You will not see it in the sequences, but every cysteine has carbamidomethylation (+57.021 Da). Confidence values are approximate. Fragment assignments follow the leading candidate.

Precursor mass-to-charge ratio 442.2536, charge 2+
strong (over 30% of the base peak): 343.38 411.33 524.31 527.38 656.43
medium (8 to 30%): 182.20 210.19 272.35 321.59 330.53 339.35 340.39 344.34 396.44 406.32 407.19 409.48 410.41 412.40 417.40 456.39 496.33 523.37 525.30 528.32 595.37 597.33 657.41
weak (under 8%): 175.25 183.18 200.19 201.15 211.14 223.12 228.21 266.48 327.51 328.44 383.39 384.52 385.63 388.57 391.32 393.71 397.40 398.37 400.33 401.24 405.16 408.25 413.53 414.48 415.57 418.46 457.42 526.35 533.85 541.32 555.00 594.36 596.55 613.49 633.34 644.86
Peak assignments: 175.25 = y1 +R; 272.35 = y2 +P; 343.38 = y3 +A; 456.39 = y4 +I; 527.38 = y5 +A; 656.43 = y6 +E; 228.21 = b2 +QV; 541.32 = b5 +EAI; 210.19 = b2-H2O; 523.37 = b5-H2O; 524.31 = b5-NH3; 594.36 = b6-H2O; 595.37 = b6-NH3; 200.19 = a2; 400.33 = a4; 457.42 = y4 isotope; 525.30 = b5-NH3 isotope; 528.32 = y5 isotope; 657.41 = y6 isotope
Candidates:
1. QVEAIAPR, 0.99
Modifications: none; Chemical formula: C38H66N12O12; Precursor mass error: +0.4 ppm; Intensity explained: 49%; Bond coverage: 6 of 7; Protein match: 3-oxoacyl-(Acyl-carrier-protein) reductase (PP_0581, Q88QB3); Precursor neutral mass: 882.493 Da; Residues the ladder does not order: Q1-V2

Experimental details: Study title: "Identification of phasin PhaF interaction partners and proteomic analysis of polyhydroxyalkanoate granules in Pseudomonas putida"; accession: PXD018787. The sample material stems from Pseudomonas putida KT2440. Sample details: strain: KT2440; material: PHA granules; medium: M63 nitrogen-limited minimal medium with 15 mM sodium octanoate; time: 24 hours; extract: sucrose gradient granule isolation. Protease for the digest: trypsin. Instrument used: LTQ Orbitrap Velos. Fragmentation used: CID. MS2 resolution: low (0.5 m/z tolerance).